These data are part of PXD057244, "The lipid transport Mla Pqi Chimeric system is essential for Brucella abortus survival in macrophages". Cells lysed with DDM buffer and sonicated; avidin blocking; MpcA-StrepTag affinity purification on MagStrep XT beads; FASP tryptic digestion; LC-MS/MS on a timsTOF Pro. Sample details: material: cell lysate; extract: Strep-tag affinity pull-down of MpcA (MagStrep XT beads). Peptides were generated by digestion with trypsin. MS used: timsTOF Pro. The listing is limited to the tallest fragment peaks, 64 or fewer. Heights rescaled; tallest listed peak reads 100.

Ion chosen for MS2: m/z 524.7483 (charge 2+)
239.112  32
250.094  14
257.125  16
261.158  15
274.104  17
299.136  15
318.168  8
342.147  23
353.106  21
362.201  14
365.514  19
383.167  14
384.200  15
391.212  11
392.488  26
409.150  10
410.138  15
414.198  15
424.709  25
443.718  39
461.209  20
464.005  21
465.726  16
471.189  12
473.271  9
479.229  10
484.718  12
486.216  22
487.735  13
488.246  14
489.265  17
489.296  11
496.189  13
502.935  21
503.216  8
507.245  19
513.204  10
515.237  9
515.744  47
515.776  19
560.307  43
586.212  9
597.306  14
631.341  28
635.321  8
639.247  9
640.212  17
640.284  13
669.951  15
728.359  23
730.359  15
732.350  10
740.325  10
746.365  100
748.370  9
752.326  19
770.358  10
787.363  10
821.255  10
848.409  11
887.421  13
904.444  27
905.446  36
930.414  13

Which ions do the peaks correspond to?
mz,ion
261.158,y2
274.104,GTN[Deamidated] internal
414.198,ADIN internal
443.718,y9-18^2+
471.189,b6-18
489.265,y4
515.744,parent-18^2+
560.307,y5
631.341,y6
728.359,y7-18
746.365,y7
887.421,y9-17
904.444,y9

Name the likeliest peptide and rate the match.
1. GSGTN[Deamidated]AADINK, probability 98%